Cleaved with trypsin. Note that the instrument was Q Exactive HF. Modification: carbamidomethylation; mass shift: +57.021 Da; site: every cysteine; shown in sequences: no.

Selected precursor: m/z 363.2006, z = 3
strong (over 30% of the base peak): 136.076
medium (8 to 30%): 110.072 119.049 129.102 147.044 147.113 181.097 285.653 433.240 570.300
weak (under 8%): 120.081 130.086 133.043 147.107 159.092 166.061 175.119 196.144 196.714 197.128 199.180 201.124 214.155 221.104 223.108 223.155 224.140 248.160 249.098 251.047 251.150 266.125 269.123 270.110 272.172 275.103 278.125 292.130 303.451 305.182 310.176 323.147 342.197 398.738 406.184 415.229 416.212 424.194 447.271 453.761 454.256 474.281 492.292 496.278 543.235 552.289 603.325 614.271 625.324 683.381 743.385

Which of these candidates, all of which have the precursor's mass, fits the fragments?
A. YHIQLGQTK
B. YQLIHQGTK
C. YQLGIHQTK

B, i.e. YQLIHQGTK. Matched fragment ions of the b and y series: 3 for A, 10 for B and 6 for C.

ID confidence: 99%
What each peak is: {"136.076": "immonium Y", "110.072": "immonium H", "570.300": "y5", "129.102": "y1-H2O", "147.113": "y1", "433.240": "y4", "285.653": "y5++", "266.125": "internal HQ", "130.086": "y1-NH3", "416.212": "y4-NH3", "683.381": "y6", "292.130": "b2", "305.182": "y3", "454.256": "y8-NH3++", "251.150": "internal IH", "415.229": "y4-H2O", "342.197": "y6++", "424.194": "internal HQGT", "453.761": "y8-H2O++", "552.289": "y5-H2O", "248.160": "y2", "398.738": "y7++", "275.103": "b2-NH3", "492.292": "internal QLIH", "323.147": "internal HQG", "223.155": "internal IH-CO"}